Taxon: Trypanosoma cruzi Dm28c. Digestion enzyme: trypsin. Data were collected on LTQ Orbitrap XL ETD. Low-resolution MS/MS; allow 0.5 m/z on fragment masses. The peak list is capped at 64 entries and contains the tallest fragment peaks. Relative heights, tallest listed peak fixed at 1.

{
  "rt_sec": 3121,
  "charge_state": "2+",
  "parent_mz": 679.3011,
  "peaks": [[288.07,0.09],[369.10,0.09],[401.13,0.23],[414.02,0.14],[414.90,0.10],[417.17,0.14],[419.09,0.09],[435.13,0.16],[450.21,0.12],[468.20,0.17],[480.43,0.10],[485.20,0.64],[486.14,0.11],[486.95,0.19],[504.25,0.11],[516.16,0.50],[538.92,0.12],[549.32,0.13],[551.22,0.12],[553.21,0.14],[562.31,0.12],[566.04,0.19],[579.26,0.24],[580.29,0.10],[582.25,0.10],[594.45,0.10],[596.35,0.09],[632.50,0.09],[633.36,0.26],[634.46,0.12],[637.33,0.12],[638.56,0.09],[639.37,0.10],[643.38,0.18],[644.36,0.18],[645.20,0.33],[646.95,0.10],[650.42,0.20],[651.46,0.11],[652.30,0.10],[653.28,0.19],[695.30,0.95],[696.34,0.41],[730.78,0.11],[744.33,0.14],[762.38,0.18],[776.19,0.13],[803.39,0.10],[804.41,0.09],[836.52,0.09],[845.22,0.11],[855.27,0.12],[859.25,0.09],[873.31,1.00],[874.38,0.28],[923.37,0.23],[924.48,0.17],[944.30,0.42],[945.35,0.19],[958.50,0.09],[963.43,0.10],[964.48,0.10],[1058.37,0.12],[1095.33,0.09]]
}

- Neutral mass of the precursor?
  Evaluating 2 × (m/z − 1.00728) gives 1356.588 Da.

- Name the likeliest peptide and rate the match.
  AVENAPLPMGDDE
ID confidence: 99%
Competing matches: n/a

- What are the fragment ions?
  435.13 y4; 566.04 y5; 776.19 y7; 873.31 y8; 944.30 y9; 1058.37 y10; 414.02 b4; 485.20 b5; 582.25 b6; 695.30 b7; 923.37 b9; 855.27 y8-H2O; 468.20 b5-NH3; 963.43 b10-NH3; 486.14 b5 M+1; 696.34 b7 M+1; 874.38 y8 M+1; 924.48 b9 M+1; 945.35 y9 M+1